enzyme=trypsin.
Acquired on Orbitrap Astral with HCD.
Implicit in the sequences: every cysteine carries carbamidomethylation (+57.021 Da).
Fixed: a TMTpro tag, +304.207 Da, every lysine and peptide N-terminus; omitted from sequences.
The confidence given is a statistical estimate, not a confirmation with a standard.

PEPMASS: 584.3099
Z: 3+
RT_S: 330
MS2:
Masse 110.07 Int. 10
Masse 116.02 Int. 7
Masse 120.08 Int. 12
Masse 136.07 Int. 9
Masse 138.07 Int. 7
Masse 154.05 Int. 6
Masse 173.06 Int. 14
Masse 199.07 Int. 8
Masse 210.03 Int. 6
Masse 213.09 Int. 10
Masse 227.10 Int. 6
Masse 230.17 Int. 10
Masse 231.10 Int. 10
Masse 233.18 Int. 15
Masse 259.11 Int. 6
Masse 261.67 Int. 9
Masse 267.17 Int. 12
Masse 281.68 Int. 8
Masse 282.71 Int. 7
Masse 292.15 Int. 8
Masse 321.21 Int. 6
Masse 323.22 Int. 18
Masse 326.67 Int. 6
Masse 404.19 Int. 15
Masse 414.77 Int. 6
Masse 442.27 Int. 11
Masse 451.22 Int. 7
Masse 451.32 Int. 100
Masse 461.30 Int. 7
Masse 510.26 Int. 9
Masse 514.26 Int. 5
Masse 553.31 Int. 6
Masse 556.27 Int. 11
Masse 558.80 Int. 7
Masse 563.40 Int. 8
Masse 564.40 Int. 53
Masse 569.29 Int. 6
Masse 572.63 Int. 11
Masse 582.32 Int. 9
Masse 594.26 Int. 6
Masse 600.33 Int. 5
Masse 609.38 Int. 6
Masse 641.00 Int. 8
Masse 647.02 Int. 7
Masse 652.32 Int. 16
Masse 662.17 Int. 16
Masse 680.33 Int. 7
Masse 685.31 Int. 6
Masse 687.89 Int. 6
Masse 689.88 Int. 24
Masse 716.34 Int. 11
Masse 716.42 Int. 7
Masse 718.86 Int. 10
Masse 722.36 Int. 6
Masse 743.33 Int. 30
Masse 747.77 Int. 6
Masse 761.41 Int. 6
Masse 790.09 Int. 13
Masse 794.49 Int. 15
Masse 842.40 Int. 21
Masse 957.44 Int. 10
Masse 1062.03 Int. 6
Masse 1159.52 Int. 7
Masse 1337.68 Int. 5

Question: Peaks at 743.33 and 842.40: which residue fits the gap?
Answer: Gap of 99.07 observed, consistent with residue mass 99.07 for valine (V).

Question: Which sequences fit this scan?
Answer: {"YDCVDTEIK": "98%"}

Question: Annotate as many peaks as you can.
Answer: 136.07 imm Y | 282.71 y2²⁺ | 451.32 y1 | 564.40 y2 | 743.33 b3 | 794.49 y4 | 842.40 b4 | 957.44 b5

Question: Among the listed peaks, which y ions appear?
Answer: y1, y2 and y4.